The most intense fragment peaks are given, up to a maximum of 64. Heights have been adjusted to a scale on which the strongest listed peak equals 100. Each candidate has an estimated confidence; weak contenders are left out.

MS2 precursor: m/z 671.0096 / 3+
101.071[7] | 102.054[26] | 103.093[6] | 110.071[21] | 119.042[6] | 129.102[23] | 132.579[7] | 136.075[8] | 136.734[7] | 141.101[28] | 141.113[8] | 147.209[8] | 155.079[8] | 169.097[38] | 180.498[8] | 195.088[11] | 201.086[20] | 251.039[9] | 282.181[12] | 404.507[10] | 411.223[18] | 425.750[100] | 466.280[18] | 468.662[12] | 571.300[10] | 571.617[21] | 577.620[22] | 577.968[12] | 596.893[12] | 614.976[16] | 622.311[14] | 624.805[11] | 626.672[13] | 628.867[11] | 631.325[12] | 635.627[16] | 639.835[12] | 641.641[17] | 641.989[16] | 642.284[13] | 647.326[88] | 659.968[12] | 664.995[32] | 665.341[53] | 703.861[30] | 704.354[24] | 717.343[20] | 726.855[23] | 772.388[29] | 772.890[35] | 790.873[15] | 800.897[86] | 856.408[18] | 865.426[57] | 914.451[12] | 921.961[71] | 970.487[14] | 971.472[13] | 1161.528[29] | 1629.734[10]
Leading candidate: APLEGHQQQGDERVPPPR (high)
Modified residues: none; Matched intensity: 66%; Bond coverage: 9 of 17; Taxon: Homo sapiens; Order not fixed by the main ion series: Q8-D11, E12-V14, P15-R18
Fragment annotation:
101.071[7] [imm Q] | 102.054[26] [imm E] | 103.093[6] [?] | 110.071[21] [imm H] | 119.042[6] [?] | 129.102[23] [?] | 132.579[7] [?] | 136.075[8] [?] | 136.734[7] [?] | 141.101[28] [a(2)+] | 141.113[8] [?] | 147.209[8] [?] | 155.079[8] [?] | 169.097[38] [b(2)+] | 180.498[8] [?] | 195.088[11] [int. GH] | 201.086[20] [?] | 251.039[9] [?] | 282.181[12] [b(3)+] | 404.507[10] [?] | 411.223[18] [b(4)+] | 425.750[100] [y(7)++] | 466.280[18] [y(4)+] | 468.662[12] [?] | 571.300[10] [?] | 571.617[21] [?] | 577.620[22] [?] | 577.968[12] [?] | 596.893[12] [?] | 614.976[16] [y(16)+++] | 622.311[14] [?] | 624.805[11] [?] | 626.672[13] [?] | 628.867[11] [?] | 631.325[12] [y(11)-NH3++] | 635.627[16] [?] | 639.835[12] [y(11)++] | 641.641[17] [?] | 641.989[16] [?] | 642.284[13] [?] | 647.326[88] [y(17)+++] | 659.968[12] [?] | 664.995[32] [prec-H2O+++] | 665.341[53] [prec-NH3+++] | 703.861[30] [y(12)++] | 704.354[24] [?] | 717.343[20] [?] | 726.855[23] [?] | 772.388[29] [y(13)++] | 772.890[35] [y(13)++ M+1] | 790.873[15] [?] | 800.897[86] [y(14)++] | 856.408[18] [y(15)-H2O++] | 865.426[57] [y(15)++] | 914.451[12] [?] | 921.961[71] [y(16)++] | 970.487[14] [y(17)++] | 971.472[13] [b(9)-H2O+] | 1161.528[29] [b(11)+] | 1629.734[10] [?]

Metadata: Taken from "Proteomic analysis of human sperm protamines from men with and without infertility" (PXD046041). Biological source: Homo sapiens. The study assesses protamine isoforms and post-translational modifications in human sperm to find how they differ in infertile men with reduced sperm motility or low sperm count. Sperm from fertile normozoospermic men, infertile asthenozoospermic men and infertile oligoasthenoteratozoospermic men were analysed by top-down and bottom-up LC-MS. These bottom-up runs digest gel-isolated protamine bands with trypsin, chymotrypsin or elastase. Hypotonic sperm lysis, reduction/alkylation, HCl acid extraction and TCA precipitation of protamines; SDS-PAGE protamine 1/2 bands digested with trypsin, chymotrypsin or elastase; nanoLC C18 30 min gradient, Orbitrap Fusion Lumos data-dependent MS/MS. Sample conditions: material: sperm; extract: acid-extracted protamines, gel bands of protamine 1 and 2. Digestion of the proteins employed trypsin. The instrument was Orbitrap Fusion Lumos.